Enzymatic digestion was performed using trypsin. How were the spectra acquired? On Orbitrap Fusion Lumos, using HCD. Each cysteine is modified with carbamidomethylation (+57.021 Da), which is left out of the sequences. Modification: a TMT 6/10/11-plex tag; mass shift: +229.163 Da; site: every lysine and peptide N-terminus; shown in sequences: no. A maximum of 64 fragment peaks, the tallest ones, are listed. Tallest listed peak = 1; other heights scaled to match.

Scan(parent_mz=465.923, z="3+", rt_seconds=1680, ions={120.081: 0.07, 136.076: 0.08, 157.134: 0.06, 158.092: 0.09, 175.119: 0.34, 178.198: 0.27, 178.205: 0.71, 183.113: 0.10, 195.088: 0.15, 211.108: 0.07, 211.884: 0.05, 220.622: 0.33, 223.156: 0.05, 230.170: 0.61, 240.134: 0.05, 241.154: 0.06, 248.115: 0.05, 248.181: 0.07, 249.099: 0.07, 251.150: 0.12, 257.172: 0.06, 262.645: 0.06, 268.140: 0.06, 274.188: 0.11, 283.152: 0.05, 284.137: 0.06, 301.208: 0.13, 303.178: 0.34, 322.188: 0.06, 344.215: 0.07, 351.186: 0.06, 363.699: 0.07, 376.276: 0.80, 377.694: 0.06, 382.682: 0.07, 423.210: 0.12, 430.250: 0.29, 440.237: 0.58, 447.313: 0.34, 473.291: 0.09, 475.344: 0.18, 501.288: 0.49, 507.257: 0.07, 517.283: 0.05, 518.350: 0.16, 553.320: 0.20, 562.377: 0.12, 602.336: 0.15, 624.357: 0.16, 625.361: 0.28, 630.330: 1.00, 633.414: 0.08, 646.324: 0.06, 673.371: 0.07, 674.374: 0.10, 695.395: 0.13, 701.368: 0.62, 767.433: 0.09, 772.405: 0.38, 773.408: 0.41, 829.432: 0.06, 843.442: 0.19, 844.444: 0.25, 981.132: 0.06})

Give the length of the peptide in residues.
Residue count: 12.

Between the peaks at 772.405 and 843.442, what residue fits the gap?
Spacing 71.037 -> alanine (A), residue mass 71.037.

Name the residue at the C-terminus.
The residue is arginine (R).

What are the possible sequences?
AEAEAAAIHGAR
P(correct): 99%

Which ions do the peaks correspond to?
158.092  y1-NH3
175.119  y1
195.088  int HG
220.622  y4++
223.156  int IH-CO
230.170  whole tag
251.150  int IH
301.208  b1
303.178  y3
322.188  int AIH
423.210  y4-NH3
430.250  b2
440.237  y4
473.291  a3
501.288  b3
553.320  y5
602.336  a4
624.357  y6
630.330  b4
673.371  a5
695.395  y7
701.368  b5
772.405  b6
843.442  b7

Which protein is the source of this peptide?
RNA-binding protein 26 (Rbm26, Q6NZN0), residues 941 to 952.

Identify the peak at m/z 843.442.
Peak m/z 843.442 -> b7: the first 7 residues (AEAEAAA), charge 1+.

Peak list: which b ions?
b1, b2, b3, b4, b5, b6 and b7.

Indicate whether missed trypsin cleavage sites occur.
No, none.